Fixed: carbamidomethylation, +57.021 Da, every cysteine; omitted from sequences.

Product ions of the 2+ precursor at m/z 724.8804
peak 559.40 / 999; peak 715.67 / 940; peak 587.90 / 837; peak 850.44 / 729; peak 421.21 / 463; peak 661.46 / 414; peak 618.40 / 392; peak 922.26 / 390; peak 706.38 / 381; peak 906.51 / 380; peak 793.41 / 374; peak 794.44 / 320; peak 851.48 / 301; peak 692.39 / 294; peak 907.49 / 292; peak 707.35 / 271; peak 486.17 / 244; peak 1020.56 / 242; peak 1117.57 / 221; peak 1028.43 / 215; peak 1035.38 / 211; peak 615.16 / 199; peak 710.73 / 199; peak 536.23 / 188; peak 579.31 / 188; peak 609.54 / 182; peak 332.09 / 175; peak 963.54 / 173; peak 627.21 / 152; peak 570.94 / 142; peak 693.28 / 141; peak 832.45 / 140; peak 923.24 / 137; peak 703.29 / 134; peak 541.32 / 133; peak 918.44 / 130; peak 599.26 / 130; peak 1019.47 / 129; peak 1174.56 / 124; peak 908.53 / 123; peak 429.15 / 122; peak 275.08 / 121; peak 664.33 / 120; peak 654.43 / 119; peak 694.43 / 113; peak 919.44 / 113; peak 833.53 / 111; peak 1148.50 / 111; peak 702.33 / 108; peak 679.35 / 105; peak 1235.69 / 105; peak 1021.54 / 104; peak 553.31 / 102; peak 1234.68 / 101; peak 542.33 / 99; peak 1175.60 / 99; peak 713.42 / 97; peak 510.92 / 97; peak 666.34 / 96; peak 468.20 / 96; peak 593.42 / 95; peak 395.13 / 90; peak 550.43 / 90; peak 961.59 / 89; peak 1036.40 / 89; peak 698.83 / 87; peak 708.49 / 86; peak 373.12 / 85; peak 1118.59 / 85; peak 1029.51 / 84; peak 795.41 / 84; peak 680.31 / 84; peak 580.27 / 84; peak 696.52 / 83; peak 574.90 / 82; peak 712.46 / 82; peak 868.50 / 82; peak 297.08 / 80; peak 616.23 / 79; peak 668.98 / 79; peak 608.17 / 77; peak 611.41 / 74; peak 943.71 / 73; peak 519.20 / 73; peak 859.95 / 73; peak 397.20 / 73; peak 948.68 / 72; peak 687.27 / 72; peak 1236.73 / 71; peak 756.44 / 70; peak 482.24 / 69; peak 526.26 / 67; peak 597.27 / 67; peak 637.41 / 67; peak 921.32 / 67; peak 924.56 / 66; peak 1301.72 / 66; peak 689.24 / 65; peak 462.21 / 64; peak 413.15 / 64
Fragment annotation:
m/z 421.21: y3 +VFR
m/z 536.23: y4 +D
m/z 664.33: y5 +K
m/z 850.44: y7 +EG
m/z 963.54: y8 +I
m/z 482.24: y8 2+
m/z 1020.56: y9 +G
m/z 510.92: y9 2+
m/z 1117.57: y10 +P
m/z 559.40: y10 2+
m/z 1174.56: y11 +G
m/z 587.90: y11 2+
m/z 661.46: y12 2+ +F
m/z 275.08: b2 +[Formyl]-VF
m/z 332.09: b3 +G
m/z 429.15: b4 +P
m/z 486.17: b5 +G
m/z 599.26: b6 +I
m/z 1028.43: b10
m/z 519.20: y4-NH3
m/z 468.20: b5-H2O
m/z 715.67: prec-H2O 2+
m/z 851.48: y7 isotope
m/z 1021.54: y9 isotope
m/z 1029.51: b10 isotope
m/z 1118.59: y10 isotope
m/z 1175.60: y11 isotope
Candidate: [Formyl]-VFGPGIEGKDVFR (confidence 0.90)
Modifications: formylation on the N-terminus
Monoisotopic mass: 1447.7460 Da
Explained intensity: 44%
Bond coverage: 9 of 12
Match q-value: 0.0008
Taxon: Homo sapiens
Precursor neutral mass: 1447.746 Da

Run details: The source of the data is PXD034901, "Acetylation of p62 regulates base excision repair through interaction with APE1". The biological material was derived from Homo sapiens. Sample details: material: cells; genotype: Flag-p62 K264Q (acetylation-mimic) expression; treatment: pull-down bait Flag-p62-K264Q; extract: Flag-M2 affinity purification. The proteins were cleaved with trypsin. The spectra come from LTQ Orbitrap Elite, and fragmentation was by CID. The fragment scans are low resolution (about ±0.5 m/z).